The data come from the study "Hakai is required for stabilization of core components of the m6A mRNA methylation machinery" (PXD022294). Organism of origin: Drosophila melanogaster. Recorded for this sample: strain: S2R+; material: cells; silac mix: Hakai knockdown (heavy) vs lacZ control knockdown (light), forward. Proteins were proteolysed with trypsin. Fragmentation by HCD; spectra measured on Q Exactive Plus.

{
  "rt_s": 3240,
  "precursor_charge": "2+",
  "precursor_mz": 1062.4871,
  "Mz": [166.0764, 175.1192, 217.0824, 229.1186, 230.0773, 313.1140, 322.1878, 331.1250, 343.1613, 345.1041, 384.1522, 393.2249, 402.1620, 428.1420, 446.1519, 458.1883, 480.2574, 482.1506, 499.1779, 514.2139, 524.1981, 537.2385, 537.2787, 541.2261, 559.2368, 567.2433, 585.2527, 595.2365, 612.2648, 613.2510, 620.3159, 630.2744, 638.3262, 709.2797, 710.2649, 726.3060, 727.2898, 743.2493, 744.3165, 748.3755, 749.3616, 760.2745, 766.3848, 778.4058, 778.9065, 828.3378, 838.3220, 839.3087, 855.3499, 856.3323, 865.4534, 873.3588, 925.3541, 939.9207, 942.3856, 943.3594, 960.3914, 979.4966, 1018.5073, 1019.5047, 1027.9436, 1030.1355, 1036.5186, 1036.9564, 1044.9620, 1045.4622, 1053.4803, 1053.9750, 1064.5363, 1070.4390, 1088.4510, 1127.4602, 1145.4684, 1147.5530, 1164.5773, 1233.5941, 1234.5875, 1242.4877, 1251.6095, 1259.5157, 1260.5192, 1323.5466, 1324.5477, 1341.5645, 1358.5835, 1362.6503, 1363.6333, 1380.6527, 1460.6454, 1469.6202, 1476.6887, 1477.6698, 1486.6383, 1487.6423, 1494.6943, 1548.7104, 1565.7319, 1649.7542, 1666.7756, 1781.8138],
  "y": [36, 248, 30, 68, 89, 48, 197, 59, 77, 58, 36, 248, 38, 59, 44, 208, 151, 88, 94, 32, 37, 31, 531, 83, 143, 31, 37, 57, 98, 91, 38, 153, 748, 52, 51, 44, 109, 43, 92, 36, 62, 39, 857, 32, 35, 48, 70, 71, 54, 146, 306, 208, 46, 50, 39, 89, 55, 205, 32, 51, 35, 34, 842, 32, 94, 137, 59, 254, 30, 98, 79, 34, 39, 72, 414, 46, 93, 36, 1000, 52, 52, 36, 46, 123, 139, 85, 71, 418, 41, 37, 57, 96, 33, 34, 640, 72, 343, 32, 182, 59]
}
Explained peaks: 175.1192 (y1 +R); 322.1878 (y2 +F); 393.2249 (y3 +A); 480.2574 (y4 +S); 537.2787 (y5 +G); 638.3262 (y6 +T); 766.3848 (y7 +Q); 865.4534 (y8 +V); 979.4966 (y9 +N); 1036.5186 (y10 +G); 1164.5773 (y11 +Q); 1251.6095 (y12 +S); 1380.6527 (y13 +E); 1494.6943 (y14 +N); 1565.7319 (y15 +A); 1666.7756 (y16 +T); 1781.8138 (y17 +D); 229.1186 (b2 +LD); 343.1613 (b3 +N); 458.1883 (b4 +D); 559.2368 (b5 +T); 630.2744 (b6 +A); 744.3165 (b7 +N); 873.3588 (b8 +E); 960.3914 (b9 +S); 1088.4510 (b10 +Q); 1145.4684 (b11 +G); 1259.5157 (b12 +N); 1358.5835 (b13 +V); 1486.6383 (b14 +Q); 620.3159 (y6-H2O); 748.3755 (y7-H2O); 749.3616 (y7-NH3); 1018.5073 (y10-H2O); 1147.5530 (y11-NH3); 1233.5941 (y12-H2O); 1234.5875 (y12-NH3); 1362.6503 (y13-H2O); 1363.6333 (y13-NH3); 1476.6887 (y14-H2O); 1477.6698 (y14-NH3); 1548.7104 (y15-NH3); 1649.7542 (y16-NH3); 939.9207 (y18-NH3 2+); 541.2261 (b5-H2O); 612.2648 (b6-H2O); 613.2510 (b6-NH3); 726.3060 (b7-H2O); 727.2898 (b7-NH3); 855.3499 (b8-H2O); 856.3323 (b8-NH3); 942.3856 (b9-H2O); 943.3594 (b9-NH3); 1070.4390 (b10-H2O); 1127.4602 (b11-H2O); 1242.4877 (b12-NH3); 1341.5645 (b13-NH3); 1469.6202 (b14-NH3); 1053.4803 (prec-H2O 2+); 1053.9750 (prec-NH3 2+); 217.0824 (internal DT); 230.0773 (internal DN); 313.1140 (internal NDT-H2O); 331.1250 (internal NDT); 345.1041 (internal DND); 402.1620 (internal NDTA); 446.1519 (internal DNDT); 1260.5192 (b12 isotope); 1487.6423 (b14 isotope)
Best candidate: LDNDTANESQGNVQTGSAFR
Confidence: 0.99
Alternative assignments: n/a
Modifications: none; Elemental formula: C85H134N28O36; Calculated monoisotopic mass: 2122.9516 Da; Mass error: +3.8 ppm; Matched intensity: 88%; Bonds covered: 18 of 19; Precursor neutral mass: 2122.960 Da